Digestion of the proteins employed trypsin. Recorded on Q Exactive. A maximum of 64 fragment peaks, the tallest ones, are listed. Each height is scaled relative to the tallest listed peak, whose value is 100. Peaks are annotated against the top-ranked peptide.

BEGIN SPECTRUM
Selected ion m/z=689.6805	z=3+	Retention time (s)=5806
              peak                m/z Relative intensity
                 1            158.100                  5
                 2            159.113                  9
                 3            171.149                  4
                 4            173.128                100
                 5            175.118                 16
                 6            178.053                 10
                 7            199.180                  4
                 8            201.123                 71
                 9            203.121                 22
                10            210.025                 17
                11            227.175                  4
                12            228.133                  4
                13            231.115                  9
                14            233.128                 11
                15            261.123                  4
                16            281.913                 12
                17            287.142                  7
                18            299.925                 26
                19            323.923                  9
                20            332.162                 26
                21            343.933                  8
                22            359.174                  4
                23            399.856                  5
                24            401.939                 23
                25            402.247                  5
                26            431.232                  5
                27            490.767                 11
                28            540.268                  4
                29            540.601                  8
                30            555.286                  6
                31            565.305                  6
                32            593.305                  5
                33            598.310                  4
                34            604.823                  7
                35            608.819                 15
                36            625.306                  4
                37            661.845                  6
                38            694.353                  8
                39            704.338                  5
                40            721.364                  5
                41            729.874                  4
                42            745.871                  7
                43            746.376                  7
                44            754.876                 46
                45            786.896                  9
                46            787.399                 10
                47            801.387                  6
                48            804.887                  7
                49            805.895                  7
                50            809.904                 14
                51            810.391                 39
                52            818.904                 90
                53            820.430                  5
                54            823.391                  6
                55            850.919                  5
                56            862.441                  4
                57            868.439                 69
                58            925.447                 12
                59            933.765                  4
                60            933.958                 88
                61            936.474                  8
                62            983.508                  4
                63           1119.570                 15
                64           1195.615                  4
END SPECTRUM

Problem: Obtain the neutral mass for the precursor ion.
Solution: M = (m/z − 1.00728) × 3 = 2066.020 Da.

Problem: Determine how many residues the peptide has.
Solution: 18 residues.

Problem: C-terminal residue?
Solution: It is arginine (R).

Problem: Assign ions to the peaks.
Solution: y1 +R = 175.118, y3 +LN = 402.247, y8^2 = 490.767, y9^2 +E = 555.286, y10^2 +V = 604.823, y11^2 +N = 661.845, y13^2 +EG = 754.876, y14^2 +Q = 818.904, y15^2 +V = 868.439, y16^2 +M = 933.958, b2 +TV = 201.123, b3 +M = 332.162, b4 +V = 431.232, y13-H2O^2 = 745.871, y14-H2O^2 = 809.904, y14-NH3^2 = 810.391, y16-NH3^2 = 925.447, a2 = 173.128, int. VM-CO = 203.121, int. VQ = 228.133, int. VM = 231.115, int. MVQ = 359.174, y13-H2O^2 M+1 = 746.376

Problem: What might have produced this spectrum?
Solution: TVMVQEGNVESAYRTLNR
Match confidence: very high
Alternatives: none in contention

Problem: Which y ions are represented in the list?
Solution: y1, y3, y8, y9, y10, y11, y13, y14, y15 and y16.

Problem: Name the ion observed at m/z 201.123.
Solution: That's b2 at m/z 201.123, in other words the first 2 residues (TV), charge 1+.

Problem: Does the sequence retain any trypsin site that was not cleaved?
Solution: The missed-cleavage count is 1, with no cut after R14.